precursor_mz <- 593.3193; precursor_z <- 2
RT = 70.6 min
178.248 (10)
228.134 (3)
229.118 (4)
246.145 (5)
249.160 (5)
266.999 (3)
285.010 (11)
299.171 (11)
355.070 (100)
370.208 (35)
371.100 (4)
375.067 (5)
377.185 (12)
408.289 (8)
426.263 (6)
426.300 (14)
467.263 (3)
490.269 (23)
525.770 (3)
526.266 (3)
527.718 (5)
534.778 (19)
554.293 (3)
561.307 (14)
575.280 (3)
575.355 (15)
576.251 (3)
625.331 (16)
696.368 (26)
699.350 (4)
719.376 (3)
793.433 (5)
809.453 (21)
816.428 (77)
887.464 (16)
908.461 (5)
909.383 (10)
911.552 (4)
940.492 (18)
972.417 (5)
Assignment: GLQAPSAALMQV
Certainty: 0.99
Modified residues: none
Mass error: +1.4 ppm
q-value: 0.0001
Organism: Homo sapiens
Order taken from the database: G1-Q3, Q11-V12
Ions assigned:
m/z 246.145: y2
m/z 377.185: y3
m/z 490.269: y4
m/z 561.307: y5
m/z 719.376: y7
m/z 816.428: y8
m/z 887.464: y9
m/z 299.171: b3
m/z 370.208: b4
m/z 467.263: b5
m/z 554.293: b6
m/z 625.331: b7
m/z 696.368: b8
m/z 809.453: b9
m/z 940.492: b10
m/z 228.134: y2-H2O
m/z 229.118: y2-NH3

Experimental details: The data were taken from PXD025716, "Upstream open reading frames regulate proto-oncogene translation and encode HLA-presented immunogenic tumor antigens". The sample material stems from Homo sapiens. Conditions of this sample: material: CD34-enriched hematopoietic progenitor cells from mobilized blood; clinical group: benign (no hematological malignancy); extract: HLA class I peptides (W6/32 immunoaffinity); method: nano-LC-MS/MS, Orbitrap Fusion Lumos, CID, positive. Peptides analyzed as is, no protease digest. Precursor fragmentation: CID.